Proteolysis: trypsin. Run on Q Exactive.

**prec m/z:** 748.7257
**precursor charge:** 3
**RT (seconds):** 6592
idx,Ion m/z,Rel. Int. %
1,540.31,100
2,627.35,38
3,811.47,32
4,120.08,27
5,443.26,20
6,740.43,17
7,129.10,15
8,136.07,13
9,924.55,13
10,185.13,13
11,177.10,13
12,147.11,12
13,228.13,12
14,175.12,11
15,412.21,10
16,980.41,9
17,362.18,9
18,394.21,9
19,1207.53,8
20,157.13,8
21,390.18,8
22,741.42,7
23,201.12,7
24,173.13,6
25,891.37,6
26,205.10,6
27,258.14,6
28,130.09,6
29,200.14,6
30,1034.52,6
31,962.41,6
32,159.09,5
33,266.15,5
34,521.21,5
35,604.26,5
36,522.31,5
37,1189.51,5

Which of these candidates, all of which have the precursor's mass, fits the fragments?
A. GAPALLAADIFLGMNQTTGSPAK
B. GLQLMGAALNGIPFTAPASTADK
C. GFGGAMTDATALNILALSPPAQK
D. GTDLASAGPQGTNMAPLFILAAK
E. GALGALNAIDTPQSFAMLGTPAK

C, peptide GFGGAMTDATALNILALSPPAQK. Count the b and y ions that match: 1 for A, 1 for B, 12 for C, 1 for D and 1 for E.

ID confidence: secure
Peaks accounted for:
y5: 540.31
y6: 627.35
y8: 811.47
Imm-F: 120.08
y4: 443.26
y7: 740.43
y1-H2O: 129.10
y9: 924.55
int(AL): 185.13
a2: 177.10
y1: 147.11
int(LN): 228.13
b11: 980.41
a5: 362.18
int(PPAQ): 394.21
b13: 1207.53
int(AL-CO): 157.13
b5: 390.18
int(LS): 201.12
int(LS-CO): 173.13
b10-H2O: 891.37
b2: 205.10
y2-NH3: 258.14
y1-NH3: 130.09
int(LN-CO): 200.14
b11-H2O: 962.41
int(PPA): 266.15
b6: 521.21
b7-H2O: 604.26
b13-H2O: 1189.51